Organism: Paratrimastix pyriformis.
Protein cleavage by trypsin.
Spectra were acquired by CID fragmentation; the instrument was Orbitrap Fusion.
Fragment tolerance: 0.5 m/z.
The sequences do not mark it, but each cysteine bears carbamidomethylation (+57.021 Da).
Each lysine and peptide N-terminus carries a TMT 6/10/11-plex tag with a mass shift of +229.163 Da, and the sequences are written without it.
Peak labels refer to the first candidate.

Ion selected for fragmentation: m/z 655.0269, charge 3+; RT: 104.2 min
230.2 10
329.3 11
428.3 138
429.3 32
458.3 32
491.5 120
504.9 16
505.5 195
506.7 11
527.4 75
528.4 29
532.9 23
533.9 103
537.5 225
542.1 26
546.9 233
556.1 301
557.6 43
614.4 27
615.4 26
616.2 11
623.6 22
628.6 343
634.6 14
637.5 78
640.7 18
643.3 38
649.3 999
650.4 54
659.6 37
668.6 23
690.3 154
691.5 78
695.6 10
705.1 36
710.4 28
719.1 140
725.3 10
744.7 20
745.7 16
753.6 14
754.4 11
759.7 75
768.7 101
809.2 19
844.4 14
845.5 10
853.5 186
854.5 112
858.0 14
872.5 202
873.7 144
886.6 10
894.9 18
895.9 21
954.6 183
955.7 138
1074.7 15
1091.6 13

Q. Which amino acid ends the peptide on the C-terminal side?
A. Arginine, i.e. R.

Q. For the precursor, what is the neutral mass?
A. 1962.059 Da = 3 × (m/z − 1.00728).

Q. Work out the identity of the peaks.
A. y4 (428.3), y4 13C (429.3), b2 (458.3), b7²⁺ (505.5), y5 (527.4), y5 13C (528.4), y9-H2O²⁺ (537.5), b8²⁺ (556.1), b3 (557.6), b4 or b9-H2O²⁺ (628.6), b9²⁺ (637.5), precursor-H2O³⁺ (649.3), y11²⁺ (668.6), y6 (690.3), y6 13C (691.5), b10²⁺ (719.1), b11²⁺ (768.7), y7 (853.5), b6 (872.5), b6 13C (873.7), y8 (954.6), y8 13C (955.7), y9 (1091.6)

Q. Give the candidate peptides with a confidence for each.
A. VEVAPFHTYYVPVGR
Match probability: 99%

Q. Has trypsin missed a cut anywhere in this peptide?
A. No missed cleavages.

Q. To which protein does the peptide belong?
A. Uncharacterized protein (PAPYR_6440, A0ABQ8UF94), residues 270 to 284.

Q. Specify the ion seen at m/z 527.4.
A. m/z: 527.4 | Ion: y5 | Description: the last 5 residues (VPVGR), charge 1+

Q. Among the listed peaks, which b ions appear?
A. b2, b3, b6, b7, b8, b9, b10 and b11.